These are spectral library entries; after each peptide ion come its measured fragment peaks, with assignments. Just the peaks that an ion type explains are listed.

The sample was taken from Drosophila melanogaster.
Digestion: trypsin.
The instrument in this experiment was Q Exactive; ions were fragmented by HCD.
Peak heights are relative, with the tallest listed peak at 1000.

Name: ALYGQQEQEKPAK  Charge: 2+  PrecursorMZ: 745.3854
101.071 194 (immonium Q)
129.102 265 (y(1)-18)
136.076 1000 (immonium Y)
147.113 207 (y(1))
157.133 467 (a(2))
185.128 242 (b(2))
218.149 135 (y(2))
240.096 98 (internal QE-18)
258.108 159 (internal QE)
315.203 611 (y(3))
443.296 231 (y(4))
534.274 105 (y(9)-18^2+)
571.795 243 (y(10)^2+)
653.324 194 (y(11)^2+)
683.368 93 (y(6)-17)
700.403 99 (y(6))
829.440 236 (y(7))
940.471 116 (y(8)-17)
957.496 123 (y(8))
1142.579 378 (y(10))
1305.629 121 (y(11))
Confidence: high

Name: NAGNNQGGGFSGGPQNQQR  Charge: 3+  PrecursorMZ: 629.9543
101.071 141 (immonium Q)
120.081 1000 (immonium F)
158.092 328 (a(2))
175.119 383 (y(1))
186.087 250 (b(2))
226.082 105 (b(3)-17)
226.118 141 (internal PQ)
243.108 101 (b(3))
303.176 182 (y(2))
357.152 91 (b(4))
377.185 166 (y(6)-17^2+)
385.699 664 (y(6)^2+)
414.213 166 (y(7)^2+)
431.235 198 (y(3))
545.280 454 (y(4))
582.233 86 (b(6)-17)
656.312 169 (y(5)-17)
673.335 224 (y(5))
770.398 423 (y(6))
867.398 84 (y(8)-17)
884.432 450 (y(8))
971.466 409 (y(9))
Confidence: high

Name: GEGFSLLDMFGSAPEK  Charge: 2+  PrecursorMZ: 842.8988
120.081 806 (immonium F)
129.102 195 (y(1)-18)
130.086 101 (y(1)-17)
147.113 183 (y(1))
159.076 158 (a(2))
173.128 125 (internal SL-28)
177.102 183 (internal GF-28)
187.071 374 (b(2))
199.107 124 (internal PE-28)
201.123 160 (internal SL)
205.097 100 (internal GF)
227.102 245 (internal PE)
244.093 415 (b(3))
258.145 100 (y(2)-18)
274.120 116 (internal GFS-18)
292.129 134 (internal GFS)
355.198 83 (y(3)-18)
363.166 226 (internal FGSA)
373.208 1000 (y(3))
444.246 225 (y(4))
531.279 117 (y(5))
588.299 301 (y(6))
721.352 119 (y(13)^2+)
735.368 243 (y(7))
866.407 225 (y(8))
981.433 459 (y(9))
1094.518 439 (y(10))
1207.602 152 (y(11))
1294.633 256 (y(12))
Confidence: high